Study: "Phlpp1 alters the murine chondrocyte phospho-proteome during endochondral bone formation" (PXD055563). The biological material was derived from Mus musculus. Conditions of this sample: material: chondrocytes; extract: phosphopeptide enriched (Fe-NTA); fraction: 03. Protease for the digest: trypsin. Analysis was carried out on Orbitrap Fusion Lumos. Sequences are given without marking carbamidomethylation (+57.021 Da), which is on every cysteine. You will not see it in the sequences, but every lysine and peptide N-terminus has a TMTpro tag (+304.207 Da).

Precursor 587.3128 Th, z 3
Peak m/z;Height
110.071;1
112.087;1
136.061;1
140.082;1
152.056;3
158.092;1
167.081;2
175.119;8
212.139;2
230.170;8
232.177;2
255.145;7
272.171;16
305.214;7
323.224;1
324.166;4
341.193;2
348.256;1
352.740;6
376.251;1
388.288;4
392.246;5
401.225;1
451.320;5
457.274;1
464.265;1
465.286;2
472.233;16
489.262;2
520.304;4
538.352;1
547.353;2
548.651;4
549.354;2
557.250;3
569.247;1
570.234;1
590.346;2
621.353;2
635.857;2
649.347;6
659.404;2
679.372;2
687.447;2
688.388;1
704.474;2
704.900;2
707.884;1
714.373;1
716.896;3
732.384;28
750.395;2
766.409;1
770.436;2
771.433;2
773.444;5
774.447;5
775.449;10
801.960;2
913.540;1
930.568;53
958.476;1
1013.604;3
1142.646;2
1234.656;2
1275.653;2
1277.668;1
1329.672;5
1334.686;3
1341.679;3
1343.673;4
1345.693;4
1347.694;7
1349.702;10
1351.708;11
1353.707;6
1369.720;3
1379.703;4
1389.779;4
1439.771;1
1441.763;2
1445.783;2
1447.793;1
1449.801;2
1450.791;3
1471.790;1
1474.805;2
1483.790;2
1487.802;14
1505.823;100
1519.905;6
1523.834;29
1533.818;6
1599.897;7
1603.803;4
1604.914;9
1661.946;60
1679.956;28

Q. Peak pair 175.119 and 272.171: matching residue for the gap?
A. The gap is 97.052, which matches proline (P), residue mass 97.053.

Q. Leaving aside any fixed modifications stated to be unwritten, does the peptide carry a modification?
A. Yes, the peptide has phosphorylation on T4.

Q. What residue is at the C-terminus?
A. Arginine, R.

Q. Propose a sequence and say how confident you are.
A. SQET(ph)PEKPR
Match confidence: high, 99%
Also possible: none

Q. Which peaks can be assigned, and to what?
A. 930.568: y5, 732.384: b4-H3PO4, 272.171: y2, 175.119: y1, 305.214: whole tag, 255.145: y2-NH3, 352.740: y3++, 649.347: b3, 392.246: b1, 520.304: b2, 1013.604: y6-H3PO4, 659.404: internal-PEK, 635.857: y8-H3PO4++, 704.474: y3, 621.353: a3, 1142.646: y7-H3PO4, 687.447: y3-NH3, 158.092: y1-NH3, 958.476: b6-H3PO4, 457.274: y5-NH3++, 112.087: R-NH3 immonium, 913.540: y5-NH3

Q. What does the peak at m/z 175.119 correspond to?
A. You are looking at y1 at m/z 175.119, which corresponds to the last residue (R), charge 1+.

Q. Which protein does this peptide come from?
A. Male-specific lethal 1 homolog (Msl1, Q6PDM1), residues 385 to 393.

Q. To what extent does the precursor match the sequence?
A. m/z calculated: 587.3127. Resulting error: +0.2 ppm.